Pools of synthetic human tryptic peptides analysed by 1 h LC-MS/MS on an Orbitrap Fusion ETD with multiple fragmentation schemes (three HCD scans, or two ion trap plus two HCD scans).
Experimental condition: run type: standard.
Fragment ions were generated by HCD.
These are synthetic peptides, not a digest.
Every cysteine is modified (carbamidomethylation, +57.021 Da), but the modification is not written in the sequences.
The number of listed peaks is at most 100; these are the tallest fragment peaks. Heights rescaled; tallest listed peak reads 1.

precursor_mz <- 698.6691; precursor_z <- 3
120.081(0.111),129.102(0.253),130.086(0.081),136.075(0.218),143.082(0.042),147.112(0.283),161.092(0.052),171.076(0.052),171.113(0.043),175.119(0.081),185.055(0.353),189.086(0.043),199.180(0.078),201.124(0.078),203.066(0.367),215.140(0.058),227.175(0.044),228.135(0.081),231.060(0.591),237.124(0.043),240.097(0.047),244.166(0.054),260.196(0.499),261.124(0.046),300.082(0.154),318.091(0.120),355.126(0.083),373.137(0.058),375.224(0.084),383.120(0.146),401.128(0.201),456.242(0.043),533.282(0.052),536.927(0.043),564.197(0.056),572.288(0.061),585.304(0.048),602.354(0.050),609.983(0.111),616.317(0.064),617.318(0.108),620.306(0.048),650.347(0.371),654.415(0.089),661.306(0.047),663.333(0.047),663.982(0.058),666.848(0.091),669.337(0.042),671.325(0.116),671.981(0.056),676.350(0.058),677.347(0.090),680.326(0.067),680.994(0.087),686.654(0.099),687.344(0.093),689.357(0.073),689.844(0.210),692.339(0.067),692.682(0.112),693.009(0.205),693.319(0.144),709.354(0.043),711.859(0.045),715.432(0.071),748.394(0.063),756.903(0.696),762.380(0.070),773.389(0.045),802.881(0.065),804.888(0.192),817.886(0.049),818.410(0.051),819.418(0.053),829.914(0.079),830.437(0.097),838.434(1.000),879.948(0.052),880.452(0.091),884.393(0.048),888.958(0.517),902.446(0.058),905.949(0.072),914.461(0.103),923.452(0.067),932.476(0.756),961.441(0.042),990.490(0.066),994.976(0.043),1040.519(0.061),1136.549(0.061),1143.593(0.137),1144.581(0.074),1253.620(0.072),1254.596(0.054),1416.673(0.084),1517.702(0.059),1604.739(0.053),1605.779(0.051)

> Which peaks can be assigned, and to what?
[(147.112, "y1 +K"), (260.196, "y2 +I"), (375.224, "y3 +D"), (602.354, "y5 +NL"), (715.432, "y6 +I"), (1143.593, "y10"), (650.347, "y11++ +R"), (756.903, "y13++ +NV"), (838.434, "y14++ +Y"), (888.958, "y15++ +T"), (932.476, "y16++ +S"), (231.060, "b2 +DD"), (318.091, "b3 +S"), (129.102, "y1-H2O"), (130.086, "y1-NH3"), (748.394, "y13-NH3++"), (829.914, "y14-NH3++"), (879.948, "y15-H2O++"), (880.452, "y15-NH3++"), (300.082, "b3-H2O"), (401.128, "b4-H2O"), (564.197, "b5-H2O"), (203.066, "a2"), (161.092, "ST-CO internal"), (171.076, "ST-H2O internal"), (189.086, "ST internal"), (228.135, "IN internal"), (456.242, "DINL internal"), (533.282, "YNVR internal"), (136.075, "immonium Y")]

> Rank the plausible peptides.
DDSTYNVRPSEDINLDIK [confident]